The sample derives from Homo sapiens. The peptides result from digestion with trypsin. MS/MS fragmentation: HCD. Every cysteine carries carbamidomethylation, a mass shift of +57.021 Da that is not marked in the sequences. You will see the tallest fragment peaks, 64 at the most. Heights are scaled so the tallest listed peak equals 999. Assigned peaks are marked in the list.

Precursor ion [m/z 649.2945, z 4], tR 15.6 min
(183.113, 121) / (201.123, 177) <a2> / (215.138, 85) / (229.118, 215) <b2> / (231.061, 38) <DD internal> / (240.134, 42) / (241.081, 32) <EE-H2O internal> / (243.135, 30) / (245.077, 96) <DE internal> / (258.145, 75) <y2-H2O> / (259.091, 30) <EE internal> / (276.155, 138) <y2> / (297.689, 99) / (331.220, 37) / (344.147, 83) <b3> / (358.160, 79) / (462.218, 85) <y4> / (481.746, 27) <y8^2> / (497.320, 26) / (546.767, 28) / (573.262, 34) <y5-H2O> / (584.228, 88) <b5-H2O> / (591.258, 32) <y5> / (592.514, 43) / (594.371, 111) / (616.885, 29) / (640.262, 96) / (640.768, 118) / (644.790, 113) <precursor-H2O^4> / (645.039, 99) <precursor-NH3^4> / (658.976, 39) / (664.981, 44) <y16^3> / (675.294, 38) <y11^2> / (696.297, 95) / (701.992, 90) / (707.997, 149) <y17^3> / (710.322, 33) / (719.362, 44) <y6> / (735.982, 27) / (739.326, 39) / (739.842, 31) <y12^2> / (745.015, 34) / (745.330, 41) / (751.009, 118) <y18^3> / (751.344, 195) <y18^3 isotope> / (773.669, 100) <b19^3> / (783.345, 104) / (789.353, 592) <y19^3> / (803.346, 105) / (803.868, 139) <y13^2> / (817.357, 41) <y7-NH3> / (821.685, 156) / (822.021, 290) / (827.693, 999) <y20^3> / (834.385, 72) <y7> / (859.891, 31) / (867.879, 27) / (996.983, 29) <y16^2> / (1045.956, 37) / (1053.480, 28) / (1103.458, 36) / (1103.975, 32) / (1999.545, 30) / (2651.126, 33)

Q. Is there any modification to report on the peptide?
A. No.

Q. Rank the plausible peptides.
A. LDDEEEEKKEEEEKDKEGEEK [confident, 99%]